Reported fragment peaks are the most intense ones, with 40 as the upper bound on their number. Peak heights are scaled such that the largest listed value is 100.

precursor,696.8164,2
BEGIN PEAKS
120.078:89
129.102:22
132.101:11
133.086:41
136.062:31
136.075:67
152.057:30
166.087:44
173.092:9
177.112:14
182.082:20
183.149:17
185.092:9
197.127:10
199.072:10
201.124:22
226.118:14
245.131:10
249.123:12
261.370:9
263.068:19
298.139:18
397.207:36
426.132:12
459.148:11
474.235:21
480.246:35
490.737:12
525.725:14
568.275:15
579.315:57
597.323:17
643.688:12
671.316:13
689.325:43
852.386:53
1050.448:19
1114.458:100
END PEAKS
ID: FPQTSQYM(ox)DIF - very strong, 99%
Modifications: oxidation on M8 | Chemical formula: C64H89N13O20S | Monoisotopic mass: 1391.6068 Da | Explained intensity: 51% | Bond coverage: 6 of 10 | Protein match: SRR1-like protein (SRRD, Q9UH36) | Stretches of unproven order: F1-P2, Q3-T4, S5-Q6, M8-D9
Fragment ions: 166.087 [y1] | 245.131 [b2] | 474.235 [b4] | 689.325 [b6] | 852.386 [b7] | 1114.458 [b9] | 671.316 [b6-H2O] | 1050.448 [b9-CH4SO] | 226.118 [internal PQ] | 263.068 [internal M(ox)D] | 426.132 [internal YM(ox)D] | 120.078 [imm. F] | 136.075 [imm. Y]

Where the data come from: In terms of species, the sample is from Homo sapiens. The sample: strain: C1R.B*35:01; material: B-lymphoblastoid cells; genotype: transfected with HLA-B*35:01; treatment: uninfected; extract: HLA class I peptides immunopurified with W6/32 antibody; fraction: pool 6. Prep note: protease digestion skipped. Mass spectrometer: Q Exactive.